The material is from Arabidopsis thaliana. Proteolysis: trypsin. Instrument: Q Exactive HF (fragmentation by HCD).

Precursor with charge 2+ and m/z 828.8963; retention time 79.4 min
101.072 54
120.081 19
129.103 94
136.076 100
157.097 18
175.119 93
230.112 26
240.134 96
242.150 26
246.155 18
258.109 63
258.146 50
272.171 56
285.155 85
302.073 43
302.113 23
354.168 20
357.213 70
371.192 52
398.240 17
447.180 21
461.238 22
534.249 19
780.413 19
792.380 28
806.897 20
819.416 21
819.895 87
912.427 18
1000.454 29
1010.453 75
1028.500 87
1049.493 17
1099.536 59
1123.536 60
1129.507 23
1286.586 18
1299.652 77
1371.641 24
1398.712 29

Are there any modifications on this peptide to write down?
Yes, the following: dioxidation on W6.

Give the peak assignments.
y1 = 175.119, y2 = 246.155, y8 = 792.380, y9 = 1010.453, y10 = 1123.536, y11 = 1286.586, b2 = 258.109, b3 = 371.192, b4 = 534.249, b3-17 = 354.168, a1 = 101.072, a2 = 230.112, prec-18^2+ = 819.895, internal SVA-18 = 240.134, internal SVA = 258.146, imm(Y) = 136.076

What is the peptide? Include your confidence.
QELYLW(diox)DSVASSAR
Assignment confidence: 90%
Other contenders: n/a

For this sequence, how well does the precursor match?
The computed m/z is 828.8968; the error is therefore -0.6 ppm.

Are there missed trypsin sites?
Missed cleavages: none.